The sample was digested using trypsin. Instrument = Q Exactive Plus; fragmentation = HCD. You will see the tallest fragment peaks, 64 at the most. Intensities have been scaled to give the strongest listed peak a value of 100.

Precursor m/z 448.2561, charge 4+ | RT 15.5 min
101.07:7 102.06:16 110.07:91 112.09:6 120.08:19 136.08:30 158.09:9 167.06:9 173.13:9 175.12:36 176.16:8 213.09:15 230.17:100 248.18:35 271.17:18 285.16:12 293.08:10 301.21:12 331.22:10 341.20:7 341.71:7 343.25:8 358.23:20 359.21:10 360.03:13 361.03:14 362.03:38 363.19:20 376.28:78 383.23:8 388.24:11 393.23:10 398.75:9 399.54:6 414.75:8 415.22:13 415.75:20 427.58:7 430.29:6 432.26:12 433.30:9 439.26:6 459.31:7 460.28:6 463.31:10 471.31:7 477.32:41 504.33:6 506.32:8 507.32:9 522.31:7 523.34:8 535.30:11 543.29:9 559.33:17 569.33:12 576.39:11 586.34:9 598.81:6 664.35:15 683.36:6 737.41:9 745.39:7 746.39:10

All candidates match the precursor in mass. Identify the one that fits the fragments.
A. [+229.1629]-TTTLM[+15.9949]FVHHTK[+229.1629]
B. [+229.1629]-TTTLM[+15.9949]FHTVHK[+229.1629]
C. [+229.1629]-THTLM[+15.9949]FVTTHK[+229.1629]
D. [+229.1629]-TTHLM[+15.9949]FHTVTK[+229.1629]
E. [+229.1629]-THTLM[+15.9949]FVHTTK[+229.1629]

[+229.1629]-TTHLM[+15.9949]FHTVTK[+229.1629], listed as D.

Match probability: 0.99
Labelled peaks: 230.17 [tag ion]; 110.07 [imm. H]; 376.28 [y1]; 477.32 [y2]; 120.08 [imm. F]; 415.22 [b5^2]; 569.33 [b3]; 432.26 [b2]; 285.16 [b3^2]; 576.39 [y3]; 331.22 [b1]; 398.75 [y5-18^2]; 341.71 [b4^2]; 459.31 [y2-18]; 598.81 [b8-18^2]